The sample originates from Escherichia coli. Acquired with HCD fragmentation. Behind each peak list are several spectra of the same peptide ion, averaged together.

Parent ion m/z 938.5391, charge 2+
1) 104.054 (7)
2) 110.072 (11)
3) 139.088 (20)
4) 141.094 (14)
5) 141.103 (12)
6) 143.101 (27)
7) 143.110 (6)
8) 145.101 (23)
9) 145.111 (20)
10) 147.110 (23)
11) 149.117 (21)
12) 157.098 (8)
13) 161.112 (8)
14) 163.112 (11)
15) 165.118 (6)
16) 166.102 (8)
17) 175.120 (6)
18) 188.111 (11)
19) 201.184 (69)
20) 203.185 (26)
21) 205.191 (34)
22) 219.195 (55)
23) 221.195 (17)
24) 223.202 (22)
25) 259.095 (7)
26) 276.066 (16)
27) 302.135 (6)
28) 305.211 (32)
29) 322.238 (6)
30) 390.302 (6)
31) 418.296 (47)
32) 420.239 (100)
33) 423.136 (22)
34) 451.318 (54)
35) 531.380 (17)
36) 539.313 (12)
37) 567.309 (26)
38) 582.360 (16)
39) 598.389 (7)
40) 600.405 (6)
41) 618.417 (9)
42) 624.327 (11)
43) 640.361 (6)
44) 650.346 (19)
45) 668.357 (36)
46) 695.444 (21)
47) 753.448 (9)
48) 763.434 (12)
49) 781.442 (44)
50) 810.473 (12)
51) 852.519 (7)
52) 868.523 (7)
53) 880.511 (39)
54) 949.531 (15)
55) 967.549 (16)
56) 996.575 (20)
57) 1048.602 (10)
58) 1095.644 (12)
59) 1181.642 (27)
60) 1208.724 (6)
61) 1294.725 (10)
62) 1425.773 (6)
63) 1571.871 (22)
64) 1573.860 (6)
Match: [+304.2054]-DFTLVSVDLMK[+304.2054]
Match confidence: firm
Alternative assignments: none close
Molecular formula: C71[13C]14H142N18[15N]2O24S
Monoisotopic mass: 1875.0637 Da
Matched intensity: 47%
Bonds covered: 10 of 10
Source protein: Glutathione S-transferase GstA (gstA, P0A9D2)
Position in protein: 24-34
Species: Escherichia coli
Fragment ions:
104.054	Imm-M
302.135	internal SVD
305.211	cleaved tag
420.239	b1
451.318	y1
539.313	a2
567.309	b2
582.360	y2
640.361	a3
650.346	b3-H2O
668.357	b3
695.444	y3
753.448	a4
763.434	b4-H2O
781.442	b4
810.473	y4
852.519	a5
880.511	b5
949.531	b6-H2O
967.549	b6
996.575	y6
1048.602	b7-H2O
1095.644	y7
1181.642	b8
1208.724	y8
1294.725	b9
1425.773	b10